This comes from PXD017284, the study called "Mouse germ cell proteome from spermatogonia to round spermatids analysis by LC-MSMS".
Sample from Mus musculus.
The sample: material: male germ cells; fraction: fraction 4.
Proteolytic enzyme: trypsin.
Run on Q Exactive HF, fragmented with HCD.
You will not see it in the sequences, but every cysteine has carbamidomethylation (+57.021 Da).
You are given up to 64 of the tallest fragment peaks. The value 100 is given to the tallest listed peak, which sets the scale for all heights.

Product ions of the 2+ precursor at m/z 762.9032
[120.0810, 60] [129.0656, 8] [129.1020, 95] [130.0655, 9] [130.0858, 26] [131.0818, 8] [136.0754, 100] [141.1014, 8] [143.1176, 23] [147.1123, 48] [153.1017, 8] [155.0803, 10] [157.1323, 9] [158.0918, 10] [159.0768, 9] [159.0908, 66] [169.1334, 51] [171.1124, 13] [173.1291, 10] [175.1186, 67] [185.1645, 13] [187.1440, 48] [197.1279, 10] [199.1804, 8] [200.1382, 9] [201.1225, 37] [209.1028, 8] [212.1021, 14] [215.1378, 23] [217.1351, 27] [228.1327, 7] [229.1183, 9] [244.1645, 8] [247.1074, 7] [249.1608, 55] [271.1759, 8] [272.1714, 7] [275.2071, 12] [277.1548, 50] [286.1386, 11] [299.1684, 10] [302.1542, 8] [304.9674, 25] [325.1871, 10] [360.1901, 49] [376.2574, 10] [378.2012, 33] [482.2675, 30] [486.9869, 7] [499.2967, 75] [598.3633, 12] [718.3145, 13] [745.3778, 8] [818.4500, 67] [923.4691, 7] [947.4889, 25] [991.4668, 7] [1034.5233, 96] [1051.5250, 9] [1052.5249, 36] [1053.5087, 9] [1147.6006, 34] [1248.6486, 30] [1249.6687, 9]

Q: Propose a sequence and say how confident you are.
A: LYTISEGYVPNLR 0.99

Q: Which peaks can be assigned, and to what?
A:
m/z 136.0754: imm Y
m/z 158.0918: y1-NH3
m/z 169.1334: VP-CO internal
m/z 173.1291: IS-CO internal
m/z 175.1186: y1
m/z 187.1440: TI-CO internal
m/z 197.1279: VP internal
m/z 200.1382: NL-CO internal
m/z 201.1225: IS internal
m/z 212.1021: PN internal
m/z 215.1378: TI internal
m/z 228.1327: NL internal
m/z 249.1608: a2
m/z 271.1759: y2-NH3
m/z 277.1548: b2
m/z 325.1871: PNL internal
m/z 360.1901: b3-H2O
m/z 378.2012: b3
m/z 482.2675: y4-NH3
m/z 499.2967: y4
m/z 598.3633: y5
m/z 818.4500: y7
m/z 947.4889: y8
m/z 1034.5233: y9
m/z 1147.6006: y10
m/z 1248.6486: y11